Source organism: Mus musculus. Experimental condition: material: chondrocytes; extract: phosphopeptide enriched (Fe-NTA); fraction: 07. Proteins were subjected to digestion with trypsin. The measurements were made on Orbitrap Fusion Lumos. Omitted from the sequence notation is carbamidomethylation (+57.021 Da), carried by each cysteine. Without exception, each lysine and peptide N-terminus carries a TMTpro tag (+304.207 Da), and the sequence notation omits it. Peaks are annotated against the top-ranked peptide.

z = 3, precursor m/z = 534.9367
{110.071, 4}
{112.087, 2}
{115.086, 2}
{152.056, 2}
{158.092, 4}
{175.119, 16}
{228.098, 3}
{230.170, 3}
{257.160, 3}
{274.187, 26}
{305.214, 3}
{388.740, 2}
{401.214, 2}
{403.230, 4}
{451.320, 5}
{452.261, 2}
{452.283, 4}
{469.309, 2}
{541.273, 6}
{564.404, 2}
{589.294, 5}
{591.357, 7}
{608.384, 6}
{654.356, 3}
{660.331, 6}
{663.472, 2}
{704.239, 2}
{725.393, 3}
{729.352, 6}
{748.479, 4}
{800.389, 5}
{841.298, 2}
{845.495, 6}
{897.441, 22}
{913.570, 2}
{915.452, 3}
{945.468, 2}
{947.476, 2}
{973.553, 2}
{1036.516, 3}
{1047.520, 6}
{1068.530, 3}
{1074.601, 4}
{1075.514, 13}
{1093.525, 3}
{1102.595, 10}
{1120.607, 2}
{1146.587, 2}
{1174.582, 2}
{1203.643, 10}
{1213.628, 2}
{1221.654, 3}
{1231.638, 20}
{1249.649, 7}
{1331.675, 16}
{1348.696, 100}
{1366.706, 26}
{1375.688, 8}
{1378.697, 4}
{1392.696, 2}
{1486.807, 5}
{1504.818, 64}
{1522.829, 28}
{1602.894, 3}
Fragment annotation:
- y1, 175.12
- y2, 274.19
- y3, 403.23
- y5, 589.29
- y6, 660.33
- b1, 452.28
- b2, 608.38
- b4++, 388.74
- y1-NH3, 158.09
- y2-NH3, 257.16
- y7-H3PO4, 729.35
- y8-H3PO4, 800.39
- y9-H3PO4, 897.44
- b2-NH3, 591.36
- b5-H3PO4, 845.50
- b7-H3PO4, 973.55
- b8-H3PO4, 1102.60
- b9-H3PO4, 1231.64
- immonium R-NH3, 112.09
- whole tag, 305.21
Sequences that fit: {"FRPAS[Phospho]AGEEVR": "near certain"}
Elemental formula: C60[13C]7H109N18[15N]2O23P; Precursor error: -0.3 ppm; Backbone bonds with an ion: 8 of 10; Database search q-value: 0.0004; Protein: Torsin-1A-interacting protein 1 (Tor1aip1, Q921T2); Position in protein: 90-100; Organism: Mus musculus